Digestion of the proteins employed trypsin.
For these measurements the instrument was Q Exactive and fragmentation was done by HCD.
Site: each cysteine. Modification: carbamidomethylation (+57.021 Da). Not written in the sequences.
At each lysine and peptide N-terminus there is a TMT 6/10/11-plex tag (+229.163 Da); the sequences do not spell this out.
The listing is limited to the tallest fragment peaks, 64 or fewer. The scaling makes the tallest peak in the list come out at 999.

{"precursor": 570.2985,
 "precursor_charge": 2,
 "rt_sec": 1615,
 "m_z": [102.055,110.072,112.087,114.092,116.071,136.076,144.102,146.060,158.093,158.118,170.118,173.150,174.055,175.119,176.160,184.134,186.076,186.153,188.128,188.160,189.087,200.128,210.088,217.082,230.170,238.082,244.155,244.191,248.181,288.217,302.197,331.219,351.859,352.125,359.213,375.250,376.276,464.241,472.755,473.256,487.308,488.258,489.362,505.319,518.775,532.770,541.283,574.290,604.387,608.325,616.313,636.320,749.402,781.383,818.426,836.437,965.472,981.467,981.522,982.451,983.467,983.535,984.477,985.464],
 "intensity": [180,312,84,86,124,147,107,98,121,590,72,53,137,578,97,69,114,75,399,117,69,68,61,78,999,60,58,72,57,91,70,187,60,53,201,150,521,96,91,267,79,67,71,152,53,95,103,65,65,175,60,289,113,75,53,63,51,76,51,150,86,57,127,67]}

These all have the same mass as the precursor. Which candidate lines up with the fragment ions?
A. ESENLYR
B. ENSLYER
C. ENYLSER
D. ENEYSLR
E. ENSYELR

C

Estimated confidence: firm
Marked peaks:
102.055	immonium E
112.087	immonium R-NH3
136.076	immonium Y
158.093	y1-NH3
175.119	y1
230.170	tag ion
331.219	a1
359.213	b1
473.256	b2
608.325	a3
636.320	b3
749.402	b4
781.383	y6
818.426	b5-H2O
836.437	b5
965.472	b6